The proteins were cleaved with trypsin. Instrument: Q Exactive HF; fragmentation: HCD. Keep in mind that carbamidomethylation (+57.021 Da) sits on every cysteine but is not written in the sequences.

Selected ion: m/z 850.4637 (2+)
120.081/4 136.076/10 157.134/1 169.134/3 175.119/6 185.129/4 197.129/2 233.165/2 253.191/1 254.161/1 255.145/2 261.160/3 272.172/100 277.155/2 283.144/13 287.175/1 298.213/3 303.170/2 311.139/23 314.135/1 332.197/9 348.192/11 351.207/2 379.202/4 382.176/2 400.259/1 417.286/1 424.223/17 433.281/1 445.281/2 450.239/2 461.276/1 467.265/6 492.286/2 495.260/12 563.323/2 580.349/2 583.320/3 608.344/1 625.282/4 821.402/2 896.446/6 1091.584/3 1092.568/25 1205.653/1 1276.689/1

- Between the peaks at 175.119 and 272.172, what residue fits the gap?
  The gap comes to 97.053. The residue that fits is proline (P), residue mass 97.053.

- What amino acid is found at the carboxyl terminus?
  Arginine (R).

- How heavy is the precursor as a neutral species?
  1698.913 Da, the result of (m/z minus 1.00728) times 2.

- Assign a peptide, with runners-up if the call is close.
  YFIALPVPSQ[Deamidated]PVDPR (probable, 95%)

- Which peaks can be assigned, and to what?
  imm. F: 120.081
imm. Y: 136.076
IA-CO internal: 157.134
PV-CO internal: 169.134
y1: 175.119
IA internal: 185.129
PV internal: 197.129
FI-CO internal: 233.165
y2-H2O: 254.161
y2-NH3: 255.145
FI internal: 261.160
y2: 272.172
a2: 283.144
IAL internal: 298.213
b2: 311.139
PSQ[Deamidated] internal: 314.135
FIA internal: 332.197
b3: 424.223
FIAL internal: 445.281
a4: 467.265
b4: 495.260
a5: 580.349
y5: 583.320
b5: 608.344
PSQ[Deamidated]PVD internal: 625.282
y8: 896.446
y10: 1092.568
y11: 1205.653
y12: 1276.689

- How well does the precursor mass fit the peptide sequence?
  The deviation from the calculated m/z of 850.4563 is +8.7 ppm.

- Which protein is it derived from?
  Alpha-amylase/trypsin inhibitor CM3 (P17314, Triticum aestivum), residues 101 to 115 (other genes whose proteins hold it: 12).

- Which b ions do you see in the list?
  b2, b3, b4 and b5.